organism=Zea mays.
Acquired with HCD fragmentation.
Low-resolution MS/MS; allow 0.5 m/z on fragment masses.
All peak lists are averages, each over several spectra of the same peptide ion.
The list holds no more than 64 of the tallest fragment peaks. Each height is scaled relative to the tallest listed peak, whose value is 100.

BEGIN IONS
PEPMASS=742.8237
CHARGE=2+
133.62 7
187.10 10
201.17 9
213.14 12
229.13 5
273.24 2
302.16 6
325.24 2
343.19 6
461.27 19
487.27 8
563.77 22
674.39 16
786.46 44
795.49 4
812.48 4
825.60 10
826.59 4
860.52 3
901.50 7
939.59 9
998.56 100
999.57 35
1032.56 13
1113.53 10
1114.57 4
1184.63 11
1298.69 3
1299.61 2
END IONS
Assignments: y4 (461.27); y7 (786.46); y8 (901.50); y9 (998.56); y10 (1113.53); y11 (1184.63); y12 (1298.69); b4 (487.27); b7 (812.48); b7-NH3 (795.49); a2 (273.24); y9 13C (999.57); y10 13C (1114.57); y12 13C (1299.61)
Best hit: WNADPDIPDNDGR
ID confidence: very high, 99%
Not ruled out: -